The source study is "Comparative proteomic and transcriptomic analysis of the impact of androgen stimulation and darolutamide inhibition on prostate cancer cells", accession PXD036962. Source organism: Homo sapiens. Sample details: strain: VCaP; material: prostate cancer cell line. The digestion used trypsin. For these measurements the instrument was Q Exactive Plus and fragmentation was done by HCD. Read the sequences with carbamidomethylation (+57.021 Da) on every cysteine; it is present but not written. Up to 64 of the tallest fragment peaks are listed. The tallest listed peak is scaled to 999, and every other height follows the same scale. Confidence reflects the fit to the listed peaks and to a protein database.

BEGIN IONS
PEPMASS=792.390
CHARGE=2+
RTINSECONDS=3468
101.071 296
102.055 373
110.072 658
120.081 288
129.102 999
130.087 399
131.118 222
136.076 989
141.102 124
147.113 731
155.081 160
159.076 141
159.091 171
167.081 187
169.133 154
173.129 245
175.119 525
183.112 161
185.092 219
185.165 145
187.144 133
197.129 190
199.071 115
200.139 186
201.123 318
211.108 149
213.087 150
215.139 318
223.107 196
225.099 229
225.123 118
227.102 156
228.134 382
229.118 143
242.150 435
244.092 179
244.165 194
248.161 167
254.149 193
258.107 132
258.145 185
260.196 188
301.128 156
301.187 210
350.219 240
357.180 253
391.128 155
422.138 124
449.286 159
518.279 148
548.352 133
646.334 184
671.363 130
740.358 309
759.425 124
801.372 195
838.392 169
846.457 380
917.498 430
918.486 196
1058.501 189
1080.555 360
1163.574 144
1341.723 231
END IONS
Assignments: y1 +K at 147.113, y2 +L at 260.196, y4 +EE at 518.279, y5 +Q at 646.334, y6 +L at 759.425, y7 +S at 846.457, y8 +A at 917.498, y9 +Y at 1080.555, b2 +IN at 228.134, b3 +E at 357.180, y1-H2O at 129.102, y1-NH3 at 130.087, b2-NH3 at 211.108, a2 at 200.139, internal-NEM(ox) at 391.128, imm. Q at 101.071, imm. E at 102.055, imm. Y at 136.076
Assignment: INEM(ox)YASLQEELK, probability 99%
PTMs: oxidation on M4
Elemental formula: C68H110N16O25S
Intensity explained: 41%
Bonds covered: 10 of 12
Source protein: BRCA1-A complex subunit Abraxas 1 (ABRAXAS1, Q6UWZ7)
Taxon: Homo sapiens